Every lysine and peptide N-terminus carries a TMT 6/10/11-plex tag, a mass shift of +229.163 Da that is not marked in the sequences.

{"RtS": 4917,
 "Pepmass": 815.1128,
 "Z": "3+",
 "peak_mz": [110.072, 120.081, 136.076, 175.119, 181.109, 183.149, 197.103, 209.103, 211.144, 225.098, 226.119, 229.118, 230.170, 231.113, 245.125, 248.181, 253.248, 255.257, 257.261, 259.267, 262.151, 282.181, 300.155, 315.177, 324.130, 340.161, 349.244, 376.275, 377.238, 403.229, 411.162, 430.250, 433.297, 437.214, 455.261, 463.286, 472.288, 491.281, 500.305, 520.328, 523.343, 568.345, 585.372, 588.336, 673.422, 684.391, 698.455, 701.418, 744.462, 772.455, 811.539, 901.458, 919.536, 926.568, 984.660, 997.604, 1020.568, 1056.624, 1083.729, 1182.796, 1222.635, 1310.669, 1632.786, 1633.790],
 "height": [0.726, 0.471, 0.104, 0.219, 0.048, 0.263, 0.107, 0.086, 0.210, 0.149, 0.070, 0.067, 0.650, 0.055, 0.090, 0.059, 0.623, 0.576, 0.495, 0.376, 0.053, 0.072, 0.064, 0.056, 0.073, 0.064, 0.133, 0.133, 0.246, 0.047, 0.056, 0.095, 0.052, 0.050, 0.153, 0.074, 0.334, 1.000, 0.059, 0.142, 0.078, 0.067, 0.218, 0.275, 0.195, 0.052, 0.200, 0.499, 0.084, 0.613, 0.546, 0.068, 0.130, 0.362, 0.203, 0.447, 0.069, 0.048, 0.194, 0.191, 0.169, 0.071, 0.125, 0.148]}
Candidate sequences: {"FNPLAFTSDSHADLILPISR": "99%"}
Bond coverage: 15 of 19; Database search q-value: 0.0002; Neutral mass: 2442.317 Da; Order not shown by the fragments: F6-T7, S8-D9, S10-H11, P17-I18
Peak assignments: Imm-H 110.07; Imm-F 120.08; y1 175.12; internal HA-CO 181.11; internal PL-CO 183.15; internal SH-CO 197.10; internal HA 209.10; internal PL 211.14; internal SH 225.10; internal DL 229.12; whole tag 230.17; y2-NH3 245.13; y2 262.15; internal PLA 282.18; internal ADL 300.16; internal HAD 324.13; a1 349.24; b1 377.24; internal DSHA 411.16; internal HADL 437.21; y4-NH3 455.26; a2 463.29; y4 472.29; b2 491.28; y5-NH3 568.35; y5 585.37; b3 588.34; a4 673.42; b4-NH3 684.39; y6 698.46; b4 701.42; a5 744.46; b5 772.46; y7 811.54; y8 926.57; y9 997.60; b7 1020.57; b9 1222.64; b13 1632.79; b13 13C 1633.79

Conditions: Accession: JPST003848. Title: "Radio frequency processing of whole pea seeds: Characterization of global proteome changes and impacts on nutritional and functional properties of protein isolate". organism=Lathyrus oleraceus subsp. oleraceus. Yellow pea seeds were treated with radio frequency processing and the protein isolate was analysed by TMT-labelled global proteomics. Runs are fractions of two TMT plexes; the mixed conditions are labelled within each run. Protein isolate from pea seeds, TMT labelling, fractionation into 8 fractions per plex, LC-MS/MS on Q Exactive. The sample: material: seed protein isolate. The digest was prepared with trypsin. Measured on Q Exactive.